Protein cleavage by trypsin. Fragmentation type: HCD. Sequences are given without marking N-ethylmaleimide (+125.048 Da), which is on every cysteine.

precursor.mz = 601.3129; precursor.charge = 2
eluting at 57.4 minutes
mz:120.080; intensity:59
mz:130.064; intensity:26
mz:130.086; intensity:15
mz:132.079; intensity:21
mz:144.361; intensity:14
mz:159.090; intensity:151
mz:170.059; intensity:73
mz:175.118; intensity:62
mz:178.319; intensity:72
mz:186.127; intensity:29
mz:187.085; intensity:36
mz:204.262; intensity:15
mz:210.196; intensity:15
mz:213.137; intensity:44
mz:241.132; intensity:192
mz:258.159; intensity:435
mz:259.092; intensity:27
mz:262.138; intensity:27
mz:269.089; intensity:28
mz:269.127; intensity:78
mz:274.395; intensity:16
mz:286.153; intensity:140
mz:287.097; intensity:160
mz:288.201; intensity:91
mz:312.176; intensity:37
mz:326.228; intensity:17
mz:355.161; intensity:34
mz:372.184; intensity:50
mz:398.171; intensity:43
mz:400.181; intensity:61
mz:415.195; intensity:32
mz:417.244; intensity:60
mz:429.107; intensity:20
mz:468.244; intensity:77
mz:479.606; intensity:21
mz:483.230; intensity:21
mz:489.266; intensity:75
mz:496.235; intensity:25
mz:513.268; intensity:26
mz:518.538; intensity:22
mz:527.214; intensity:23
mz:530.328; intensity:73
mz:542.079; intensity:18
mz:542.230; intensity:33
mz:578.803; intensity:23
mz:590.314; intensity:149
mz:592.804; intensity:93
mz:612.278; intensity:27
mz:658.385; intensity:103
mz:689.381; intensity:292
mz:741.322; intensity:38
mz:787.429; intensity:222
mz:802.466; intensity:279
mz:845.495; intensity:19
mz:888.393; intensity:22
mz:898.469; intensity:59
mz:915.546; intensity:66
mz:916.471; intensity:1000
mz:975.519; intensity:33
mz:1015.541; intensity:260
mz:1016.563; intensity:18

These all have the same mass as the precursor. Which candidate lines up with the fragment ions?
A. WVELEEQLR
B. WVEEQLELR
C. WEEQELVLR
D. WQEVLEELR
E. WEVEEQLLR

WVEEQLELR, choice B.

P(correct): 0.99
What each peak is: 159.090 W immonium, 175.118 y1, 258.159 a2, 259.092 internal EE, 286.153 b2, 288.201 y2, 415.195 b3, 417.244 y3, 530.328 y4, 592.804 parent-NH3 2+, 658.385 y5, 787.429 y6, 898.469 y7-H2O, 916.471 y7, 1015.541 y8
Further peaks fit a co-eluting peptide: DGNLLVTGGLDK (2+, m/z 601.32): 262.138 y2, 287.097 b3, 400.181 b4, 489.266 y5, 513.268 b5, 590.314 y6, 689.381 y7, 802.466 y8, 915.546 y9